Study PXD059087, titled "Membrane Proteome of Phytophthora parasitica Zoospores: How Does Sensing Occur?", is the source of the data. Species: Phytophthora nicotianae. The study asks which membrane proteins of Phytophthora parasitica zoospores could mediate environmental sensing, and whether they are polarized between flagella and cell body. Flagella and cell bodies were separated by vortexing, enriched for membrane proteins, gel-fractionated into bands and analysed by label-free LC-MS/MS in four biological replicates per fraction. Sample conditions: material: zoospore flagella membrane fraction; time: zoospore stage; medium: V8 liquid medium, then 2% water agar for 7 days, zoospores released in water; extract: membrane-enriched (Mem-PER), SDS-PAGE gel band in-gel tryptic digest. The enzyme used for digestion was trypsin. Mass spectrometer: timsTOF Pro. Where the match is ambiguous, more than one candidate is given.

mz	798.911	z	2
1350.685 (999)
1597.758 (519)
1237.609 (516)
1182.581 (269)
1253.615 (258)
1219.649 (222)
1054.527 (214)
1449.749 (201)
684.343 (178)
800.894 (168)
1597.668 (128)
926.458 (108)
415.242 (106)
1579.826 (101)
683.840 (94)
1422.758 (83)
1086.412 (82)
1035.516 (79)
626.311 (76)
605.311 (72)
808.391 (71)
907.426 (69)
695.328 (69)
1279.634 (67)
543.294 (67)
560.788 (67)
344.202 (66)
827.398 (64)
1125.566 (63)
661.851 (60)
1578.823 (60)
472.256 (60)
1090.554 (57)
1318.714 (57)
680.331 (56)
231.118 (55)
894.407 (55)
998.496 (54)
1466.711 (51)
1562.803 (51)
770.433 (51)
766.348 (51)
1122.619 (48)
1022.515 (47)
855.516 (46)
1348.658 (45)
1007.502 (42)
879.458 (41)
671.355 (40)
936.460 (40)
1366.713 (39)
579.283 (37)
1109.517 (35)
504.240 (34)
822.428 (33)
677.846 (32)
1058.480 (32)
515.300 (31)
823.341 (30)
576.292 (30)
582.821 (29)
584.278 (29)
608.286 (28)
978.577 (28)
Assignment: MVIAGAGAVDHSQLVE
Certainty: 99%
Alternative assignments: n/a
Modifications: none
Calculated monoisotopic mass: 1595.7977 Da
Share of listed intensity explained: 52%
Backbone bonds with an ion: 11 of 15
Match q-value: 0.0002
Peak assignments: b2 at 231.118, b3 at 344.202, b4 at 415.242, b5 at 472.256, a6 at 515.300, b6 at 543.294, b8 at 671.355, y14++ at 683.840, y6-NH3 at 695.328, b9 at 770.433, y7 at 827.398, y8 at 926.458, b11 at 1022.515, y10 at 1054.527, y11 at 1125.566, y12 at 1182.581, b13 at 1237.609, y13 at 1253.615, b14 at 1350.685, y14 at 1366.713, b15 at 1449.749